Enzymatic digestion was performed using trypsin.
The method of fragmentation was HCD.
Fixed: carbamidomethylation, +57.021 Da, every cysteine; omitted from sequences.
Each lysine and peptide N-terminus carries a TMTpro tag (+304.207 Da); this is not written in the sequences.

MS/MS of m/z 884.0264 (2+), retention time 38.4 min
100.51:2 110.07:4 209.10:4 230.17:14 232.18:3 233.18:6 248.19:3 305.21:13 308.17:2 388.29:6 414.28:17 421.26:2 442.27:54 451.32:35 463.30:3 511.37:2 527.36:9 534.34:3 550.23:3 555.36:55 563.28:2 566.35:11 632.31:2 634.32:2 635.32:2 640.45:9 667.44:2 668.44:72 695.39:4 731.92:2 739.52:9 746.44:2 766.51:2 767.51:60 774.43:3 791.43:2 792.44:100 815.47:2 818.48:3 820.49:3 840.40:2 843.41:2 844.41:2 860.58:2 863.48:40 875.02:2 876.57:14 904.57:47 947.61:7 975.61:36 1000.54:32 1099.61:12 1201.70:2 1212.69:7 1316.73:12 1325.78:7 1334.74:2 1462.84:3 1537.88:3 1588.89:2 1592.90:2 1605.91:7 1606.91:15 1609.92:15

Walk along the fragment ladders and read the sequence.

With a charge of 2+, the precursor at m/z 884.0264 amounts to 1766.038 Da as a neutral molecule.

From a start of water plus a proton (19.018), the y ions read from the C-terminal end:
y1 451.32: +432.30 = K(+304.21)
y2 566.35: +115.03 = D
y3 695.39: +129.04 = E
y4 792.44: +97.05 = P
y5 863.48: +71.04 = A
y6 1000.54: +137.06 = H
y7 1099.61: +99.07 = V
y8 1212.69: +113.08 = L/I
y9 1325.78: +113.09 = L/I
From the last y ion to the whole peptide (MH+): 441.27 = H with the terminal +304.21

b series, reading in from the N-terminus, initial value a proton (1.007):
b1 442.27: +441.26 = H with the terminal +304.21
b2 555.36: +113.09 = L/I
b3 668.44: +113.08 = L/I
b4 767.51: +99.07 = V
b5 904.57: +137.06 = H
b6 975.61: +71.04 = A
b8 1201.70: +226.09 = possibly E + P
b9 1316.73: +115.03 = D
Going from the last b ion to the whole peptide (MH+ minus water): 432.30 = K(+304.21)

The matched peptide is HLLVHAPEDK, calculated mass 1766.034 Da. The steps do not tell L from I, so the letters chosen there are not shown by the ladders.

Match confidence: 99%
What each peak is: 451.32 y1 | 566.35 y2 | 695.39 y3 | 792.44 y4 | 863.48 y5 | 1000.54 y6 | 1099.61 y7 | 1212.69 y8 | 1325.78 y9 | 442.27 b1 | 555.36 b2 | 668.44 b3 | 767.51 b4 | 904.57 b5 | 975.61 b6 | 1201.70 b8 | 1316.73 b9 | 774.43 y4-H2O | 414.28 a1 | 527.36 a2 | 640.45 a3 | 739.52 a4 | 876.57 a5 | 947.61 a6 | 875.02 p-H2O^2+ | 209.10 internal HA | 308.17 internal VHA | 421.26 internal LVHA | 463.30 internal LLVH | 110.07 Imm-H | 305.21 whole tag